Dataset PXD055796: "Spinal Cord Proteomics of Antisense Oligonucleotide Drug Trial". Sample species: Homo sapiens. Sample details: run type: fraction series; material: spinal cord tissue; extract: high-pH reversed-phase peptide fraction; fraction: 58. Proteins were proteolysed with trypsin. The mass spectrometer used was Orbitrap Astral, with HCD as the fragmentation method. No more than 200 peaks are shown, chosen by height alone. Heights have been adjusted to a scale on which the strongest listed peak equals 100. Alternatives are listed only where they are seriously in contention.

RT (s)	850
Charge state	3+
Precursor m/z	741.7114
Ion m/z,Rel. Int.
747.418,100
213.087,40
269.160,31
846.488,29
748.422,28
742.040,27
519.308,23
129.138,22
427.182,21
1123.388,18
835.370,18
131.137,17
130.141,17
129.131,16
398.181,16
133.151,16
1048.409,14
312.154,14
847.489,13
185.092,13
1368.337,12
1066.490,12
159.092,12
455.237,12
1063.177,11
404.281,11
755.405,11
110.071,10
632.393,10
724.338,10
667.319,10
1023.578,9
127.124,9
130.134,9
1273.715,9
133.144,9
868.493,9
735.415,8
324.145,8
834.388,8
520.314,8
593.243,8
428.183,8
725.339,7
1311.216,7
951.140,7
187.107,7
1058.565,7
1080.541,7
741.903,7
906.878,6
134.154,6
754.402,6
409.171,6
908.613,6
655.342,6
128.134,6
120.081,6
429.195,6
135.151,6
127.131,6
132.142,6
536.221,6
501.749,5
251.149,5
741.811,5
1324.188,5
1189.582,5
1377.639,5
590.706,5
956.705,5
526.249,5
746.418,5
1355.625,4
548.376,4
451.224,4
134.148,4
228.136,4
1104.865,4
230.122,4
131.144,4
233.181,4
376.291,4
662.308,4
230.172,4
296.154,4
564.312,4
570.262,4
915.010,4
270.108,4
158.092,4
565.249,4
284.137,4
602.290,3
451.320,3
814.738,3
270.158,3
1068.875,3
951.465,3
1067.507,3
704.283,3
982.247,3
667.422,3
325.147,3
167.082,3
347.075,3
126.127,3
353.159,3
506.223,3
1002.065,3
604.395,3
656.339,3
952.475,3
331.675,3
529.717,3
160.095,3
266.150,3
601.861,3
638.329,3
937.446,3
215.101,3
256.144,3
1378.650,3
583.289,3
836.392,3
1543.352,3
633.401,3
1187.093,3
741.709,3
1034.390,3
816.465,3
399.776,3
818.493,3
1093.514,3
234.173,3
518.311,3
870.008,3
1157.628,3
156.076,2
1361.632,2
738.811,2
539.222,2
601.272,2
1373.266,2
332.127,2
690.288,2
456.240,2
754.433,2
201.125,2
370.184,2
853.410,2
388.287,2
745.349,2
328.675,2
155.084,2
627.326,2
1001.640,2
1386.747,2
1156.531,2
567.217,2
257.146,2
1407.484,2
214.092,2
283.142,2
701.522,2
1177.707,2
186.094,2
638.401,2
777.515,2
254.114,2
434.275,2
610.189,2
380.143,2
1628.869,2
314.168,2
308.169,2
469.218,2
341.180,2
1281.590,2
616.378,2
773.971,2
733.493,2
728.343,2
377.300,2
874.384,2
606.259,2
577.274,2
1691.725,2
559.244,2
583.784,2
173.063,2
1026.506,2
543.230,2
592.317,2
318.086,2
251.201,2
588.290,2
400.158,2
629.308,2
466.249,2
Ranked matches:
1) (tmtpro)-VDIDVPDVDVQGPDWHL (confident, 99%)
Mods: a TMTpro tag on the N-terminus | Elemental formula: C94[13C]7H152N22[15N]2O32 | Monoisotopic mass: 2222.1180 Da | Precursor error: -2.5 ppm | Organism: Homo sapiens | Observed mass: 2222.112 Da | Specificity: one end was not made by the enzyme | Residues whose order the peaks leave open: P6-D7, D9-Q11, H16-L17
Annotated peaks: Imm-H 110.07, tag reporter 126.13, tag reporter 127.12, tag reporter 127.13, tag reporter 128.13, tag reporter 129.13, tag reporter 129.14, tag reporter 130.13, tag reporter 130.14, tag reporter 131.14, tag reporter 131.14, tag reporter 132.14, tag reporter 133.14, tag reporter 133.15, tag reporter 134.15, tag reporter 134.15, tag reporter 135.15, Imm-W 159.09, Imm-W iso1 160.10, y2-H2O 251.15, y2 269.16, GPD internal 270.11, DVP internal 312.15, VDV internal 314.17, a1 376.29, b1 404.28, DVPD internal 427.18, DVPD internal iso1 428.18, DVDV internal 429.20, y3 455.24, y3 iso1 456.24, b2 519.31, b2 iso1 520.31, PDVDV internal 526.25, PDWH internal 536.22, y4 570.26, y10^2+ 583.29, a3 604.40, b3 632.39, b3 iso1 633.40, y5 667.32, y6 724.34, y6 iso1 725.34, precursor^3+ 741.71, b4 747.42, b4 iso1 748.42, a5 818.49, y7-H2O 834.39, y7-NH3 835.37, b5 846.49, b5 iso1 847.49, b7 1058.57, y9 1066.49, b8 1157.63, y12 1377.64, y12 iso1 1378.65